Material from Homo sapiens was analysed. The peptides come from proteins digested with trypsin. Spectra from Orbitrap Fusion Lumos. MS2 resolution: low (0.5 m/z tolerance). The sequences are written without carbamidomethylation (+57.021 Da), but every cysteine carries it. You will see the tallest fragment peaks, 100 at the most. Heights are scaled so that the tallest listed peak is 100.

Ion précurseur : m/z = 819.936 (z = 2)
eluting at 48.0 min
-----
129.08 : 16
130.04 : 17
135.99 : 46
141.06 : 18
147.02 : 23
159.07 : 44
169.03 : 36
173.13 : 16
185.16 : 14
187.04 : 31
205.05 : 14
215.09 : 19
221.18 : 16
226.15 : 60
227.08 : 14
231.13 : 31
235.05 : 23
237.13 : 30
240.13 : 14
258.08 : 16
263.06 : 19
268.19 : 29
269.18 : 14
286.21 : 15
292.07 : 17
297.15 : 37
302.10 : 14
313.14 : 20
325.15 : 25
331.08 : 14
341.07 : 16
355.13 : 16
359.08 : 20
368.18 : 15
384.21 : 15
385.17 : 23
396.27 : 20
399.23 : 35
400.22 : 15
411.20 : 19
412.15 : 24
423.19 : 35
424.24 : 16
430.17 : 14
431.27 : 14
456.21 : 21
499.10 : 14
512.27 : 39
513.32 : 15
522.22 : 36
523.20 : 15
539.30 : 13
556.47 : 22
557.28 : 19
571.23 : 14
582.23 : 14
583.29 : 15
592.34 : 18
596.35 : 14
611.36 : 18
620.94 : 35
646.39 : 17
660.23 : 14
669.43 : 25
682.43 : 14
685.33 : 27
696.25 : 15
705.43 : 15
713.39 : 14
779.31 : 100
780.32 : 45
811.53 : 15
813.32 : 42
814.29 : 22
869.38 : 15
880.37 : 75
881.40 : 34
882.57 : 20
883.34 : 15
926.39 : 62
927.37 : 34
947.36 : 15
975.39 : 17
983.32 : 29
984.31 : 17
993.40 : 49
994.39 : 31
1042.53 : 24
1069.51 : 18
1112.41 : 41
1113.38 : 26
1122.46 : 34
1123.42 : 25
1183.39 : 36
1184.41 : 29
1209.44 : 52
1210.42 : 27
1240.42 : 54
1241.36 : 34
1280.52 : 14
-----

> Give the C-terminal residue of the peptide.
L/I = leucine or isoleucine.

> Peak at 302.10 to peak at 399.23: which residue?
The spacing of 97.13 matches proline (P), whose residue mass is 97.05.

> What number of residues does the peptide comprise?
15 residues long.

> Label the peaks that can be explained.
y2 231.13, y3 302.10, y4 399.23, y5 456.21, y8 713.39, b2 237.13, b3 423.19, b4 522.22, b5 685.33, b6 813.32, b7 926.39, b8 983.32, b9 1112.41, b10 1183.39, b11 1240.42, b11 2+ 620.94, Y immonium 135.99, W immonium 159.07, b4 isotope 523.20, b6 isotope 814.29, b7 isotope 927.37, b8 isotope 984.31, b9 isotope 1113.38, b10 isotope 1184.41, b11 isotope 1241.36

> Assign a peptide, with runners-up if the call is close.
VHWVYQLGEAGPAVL, firm

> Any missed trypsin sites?
No missed sites.

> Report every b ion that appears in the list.
b2, b3, b4, b5, b6, b7, b8, b9, b10 and b11.

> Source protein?
Laminin subunit alpha-5 (LAMA5, O15230), residues 2804 to 2818.

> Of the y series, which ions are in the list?
y2, y3, y4, y5 and y8.